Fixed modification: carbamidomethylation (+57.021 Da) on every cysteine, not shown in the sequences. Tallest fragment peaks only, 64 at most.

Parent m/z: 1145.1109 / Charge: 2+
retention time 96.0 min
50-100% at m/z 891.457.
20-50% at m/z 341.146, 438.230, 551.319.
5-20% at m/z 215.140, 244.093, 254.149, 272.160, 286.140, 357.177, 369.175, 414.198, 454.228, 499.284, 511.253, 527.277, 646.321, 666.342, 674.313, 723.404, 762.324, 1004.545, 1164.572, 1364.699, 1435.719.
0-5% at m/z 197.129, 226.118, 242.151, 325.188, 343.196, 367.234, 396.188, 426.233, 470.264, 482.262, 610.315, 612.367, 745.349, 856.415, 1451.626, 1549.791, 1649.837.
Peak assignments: 438.230 = y4, 551.319 = y5 +I, 666.342 = y6 +D, 891.457 = y8 +PQ, 1004.545 = y9 +I, 1164.572 = y10 +C, 1364.699 = y12 +SL, 1435.719 = y13 +A, 1649.837 = y15 +TI, 286.140 = b3 +GDL, 470.264 = b5 +IA, 527.277 = b6 +G, 723.404 = b8-18, 499.284 = a6, 197.129 = int. LT-18, 215.140 = int. LT, 226.118 = int. PQ, 242.151 = int. IAG, 244.093 = int. QD, 254.149 = int. GLT-18, 272.160 = int. GLT, 341.146 = int. PQD, 343.196 = int. AGLT, 357.177 = int. QDI, 414.198 = int. QDIG, 454.228 = int. IPQD, 511.253 = int. PQDIG, 674.313 = int. PQDIGY
Ranking:
- GDLIAGLTIASLCIPQDIGYAK, 98%
Molecular formula: C102H169N25O32S
Theoretical neutral mass: 2288.2086 Da
Share of listed intensity explained: 84%
Backbone bonds with an ion: 12 of 21
Stretches of unproven order: G1-L3, I4-A5, T8-I9, S11-L12, P15-Q16, G19-K22

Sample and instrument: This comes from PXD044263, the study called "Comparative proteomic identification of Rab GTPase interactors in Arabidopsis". The sample was obtained from Arabidopsis thaliana. Experimental condition: strain: Col-0; material: roots; treatment: naphthyl acetic acid; dose: 5 µM; time: 3 days after treatment (17 days growth); medium: 0.3x Murashige and Skoog, 1% sucrose, liquid; extract: anti-GFP co-immunoprecipitation of crosslinked microsomes. Protease used: trypsin. Instrument: Q Exactive.